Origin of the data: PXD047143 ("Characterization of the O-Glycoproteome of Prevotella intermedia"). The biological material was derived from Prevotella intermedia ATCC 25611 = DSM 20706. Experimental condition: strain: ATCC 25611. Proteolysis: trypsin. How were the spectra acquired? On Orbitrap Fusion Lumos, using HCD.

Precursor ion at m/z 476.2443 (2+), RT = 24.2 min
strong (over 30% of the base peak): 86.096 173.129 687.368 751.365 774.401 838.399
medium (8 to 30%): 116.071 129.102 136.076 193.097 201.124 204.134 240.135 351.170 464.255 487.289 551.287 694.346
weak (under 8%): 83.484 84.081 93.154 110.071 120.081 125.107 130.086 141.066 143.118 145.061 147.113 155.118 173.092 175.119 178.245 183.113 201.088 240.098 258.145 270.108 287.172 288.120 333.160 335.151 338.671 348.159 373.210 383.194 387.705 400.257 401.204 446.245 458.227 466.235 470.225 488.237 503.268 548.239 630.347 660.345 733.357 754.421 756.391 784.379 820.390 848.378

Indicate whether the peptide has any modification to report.
Yes, the following: methylation on E4 and oxidation on M7.

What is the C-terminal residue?
Lysine [K].

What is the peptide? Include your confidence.
  LSGE[+14.0157]SLM[+15.9949]GK, highly likely

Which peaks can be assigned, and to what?
86.10  imm(L/I)
838.40  y8
173.13  a2
751.37  y7
774.40  y8-CH4SO
687.37  y7-CH4SO
201.12  b2
551.29  y5
351.17  y3
487.29  y5-CH4SO
464.26  y4
129.10  y1-H2O
240.14  b3-H2O
204.13  y2
694.35  y6
84.08  imm(K-NH3)
287.17  y3-CH4SO
820.39  y8-H2O
183.11  b2-H2O
173.09  GE[+14.0157]-CO internal
288.12  SGE[+14.0157] internal
373.21  a4
147.11  y1
400.26  y4-CH4SO
630.35  y6-CH4SO
130.09  y1-NH3
338.67  y6-H2O++
488.24  b5
401.20  b4
383.19  b4-H2O
270.11  SGE[+14.0157]-H2O internal
470.23  b5-H2O
201.09  GE[+14.0157] internal
446.25  y4-H2O
333.16  y3-H2O
258.15  b3
348.16  SLM[+15.9949] internal
733.36  y7-H2O
145.06  SG internal